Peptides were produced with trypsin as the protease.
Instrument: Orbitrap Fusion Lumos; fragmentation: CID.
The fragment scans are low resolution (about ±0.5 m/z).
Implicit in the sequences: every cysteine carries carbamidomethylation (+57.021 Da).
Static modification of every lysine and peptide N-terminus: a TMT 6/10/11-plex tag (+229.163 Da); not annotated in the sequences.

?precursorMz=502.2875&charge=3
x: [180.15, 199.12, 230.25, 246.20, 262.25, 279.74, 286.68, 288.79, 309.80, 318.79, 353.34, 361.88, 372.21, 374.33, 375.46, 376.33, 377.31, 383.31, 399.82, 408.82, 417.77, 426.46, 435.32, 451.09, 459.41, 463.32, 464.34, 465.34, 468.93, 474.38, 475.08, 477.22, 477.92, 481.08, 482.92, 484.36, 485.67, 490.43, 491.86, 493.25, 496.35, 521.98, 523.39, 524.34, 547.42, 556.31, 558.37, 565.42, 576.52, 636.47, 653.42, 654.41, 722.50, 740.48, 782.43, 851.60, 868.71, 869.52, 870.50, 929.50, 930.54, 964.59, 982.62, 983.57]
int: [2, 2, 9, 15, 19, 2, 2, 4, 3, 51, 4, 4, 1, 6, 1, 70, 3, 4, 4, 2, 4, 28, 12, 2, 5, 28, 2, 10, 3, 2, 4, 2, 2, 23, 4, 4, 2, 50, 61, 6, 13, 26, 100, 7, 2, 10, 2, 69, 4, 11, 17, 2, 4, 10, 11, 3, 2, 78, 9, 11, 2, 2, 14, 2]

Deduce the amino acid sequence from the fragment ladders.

Precursor m/z 502.2875, charge 3+, neutral mass 1503.841 Da.

y series (read from the C-terminus; start 19.018, water plus a proton):
y1 376.33: +357.31 = K(+229.16)
y2 523.39: +147.06 = perhaps F, or M(+15.99)
y3 636.47: +113.08 = L/I
Difference between MH+ and the last y ion: 868.38 = unidentified residues

From the N-terminus, the b series, with one proton (1.007) as its origin:
b2 490.43: +489.42 = a gap that fits E + M, or F + L/I, or L/I + M(+15.99), or P + Y, after taking off the terminal +229.16 (order open)
b3 653.42: +162.99 = Y
b4 740.48: +87.06 = S
b5 869.52: +129.04 = E
b6 982.62: +113.10 = L/I
Step from the final b ion to the whole peptide (MH+ - H2O): 504.22 = a gap that fits F + K(+229.16), or K(+229.16) + M(+15.99) (order open)

These singly charged ions give only part of the sequence: {489.42}YSEL{147.06}K. L = Leu or Ile.

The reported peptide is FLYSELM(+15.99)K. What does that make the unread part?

489.42 = (+229.16)-FL (calculated 489.315)
147.06 = M(+15.99) (calculated 147.035)
The whole peptide comes to 1503.841 Da, against 1503.841 measured.

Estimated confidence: near certain, 99%
Annotated peaks: 523.39 y2 | 869.52 b5 | 376.33 y1 | 491.86 b6^2 | 318.79 y3^2 | 490.43 b2 | 426.46 b5-H2O^2 | 262.25 y2^2 | 653.42 b3 | 982.62 b6 | 496.35 p-H2O^3 | 435.32 b5^2 | 636.47 y3 | 740.48 b4 | 870.50 b5 isotope | 524.34 y2 isotope | 374.33 y4-H2O^2 | 361.88 b4-H2O^2 | 482.92 b6-H2O^2 | 417.77 y5-H2O^2 | 722.50 b4-H2O | 383.31 y4^2 | 851.60 b5-H2O | 964.59 b6-H2O | 983.57 b6 isotope | 654.41 b3 isotope